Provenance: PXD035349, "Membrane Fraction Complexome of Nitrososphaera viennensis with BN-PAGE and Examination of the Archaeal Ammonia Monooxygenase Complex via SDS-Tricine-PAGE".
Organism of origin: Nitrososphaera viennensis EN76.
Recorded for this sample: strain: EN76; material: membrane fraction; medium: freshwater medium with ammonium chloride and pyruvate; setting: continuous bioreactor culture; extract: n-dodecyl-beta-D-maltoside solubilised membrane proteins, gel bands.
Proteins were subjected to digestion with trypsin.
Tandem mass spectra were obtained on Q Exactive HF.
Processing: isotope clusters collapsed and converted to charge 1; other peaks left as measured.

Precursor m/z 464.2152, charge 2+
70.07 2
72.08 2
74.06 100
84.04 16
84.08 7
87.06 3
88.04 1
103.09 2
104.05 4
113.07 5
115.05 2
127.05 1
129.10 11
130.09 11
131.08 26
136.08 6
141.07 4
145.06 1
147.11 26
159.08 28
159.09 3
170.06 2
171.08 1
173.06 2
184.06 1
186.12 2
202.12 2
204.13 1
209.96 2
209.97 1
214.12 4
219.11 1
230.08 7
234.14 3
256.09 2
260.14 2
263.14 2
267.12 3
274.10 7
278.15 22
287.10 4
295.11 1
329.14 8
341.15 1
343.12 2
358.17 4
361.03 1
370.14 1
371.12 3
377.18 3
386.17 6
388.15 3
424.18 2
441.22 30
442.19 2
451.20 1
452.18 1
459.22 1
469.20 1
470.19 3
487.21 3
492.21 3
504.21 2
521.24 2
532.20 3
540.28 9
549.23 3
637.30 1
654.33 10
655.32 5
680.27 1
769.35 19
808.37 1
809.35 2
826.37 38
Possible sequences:
1. TGDNVYMK 0.99
PTMs: none
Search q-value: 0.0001
Protein match: Uncharacterized protein (NVIE_016740, A0A060HS03)
Position in protein: 1046-1053
Taxon: Nitrososphaera viennensis
Precursor neutral mass: 926.416 Da
Residues whose order the peaks leave open: none
Ion assignments:
- y(1), 147.11
- y(2), 278.15
- y(3), 441.22
- y(4), 540.28
- y(5), 654.33
- y(6), 769.35
- y(7), 826.37
- b(2), 159.08
- b(3), 274.10
- b(4), 388.15
- b(5), 487.21
- y(1)-H2O, 129.10
- y(1)-NH3, 130.09
- y(2)-H2O, 260.14
- y(5)-NH3, 637.30
- y(7)-NH3, 809.35
- b(2)-H2O, 141.07
- b(3)-H2O, 256.09
- b(4)-H2O, 370.14
- b(4)-NH3, 371.12
- b(5)-H2O, 469.20
- b(5)-NH3, 470.19
- a(1), 74.06
- a(2), 131.08
- a(5), 459.22
- int GD-CO, 145.06
- int GD, 173.06
- int NV-CO, 186.12
- int NV, 214.12
- int DN, 230.08
- int VY, 263.14
- int YM-CO, 267.12
- int GDN, 287.10
- int YM, 295.11
- int DNV, 329.14
- int NVY, 377.18
- int GDNV, 386.17
- int DNVY, 492.21
- immonium V, 72.08
- immonium K-NH3, 84.08
- immonium N, 87.06
- immonium D, 88.04
- immonium M, 104.05
- immonium Y, 136.08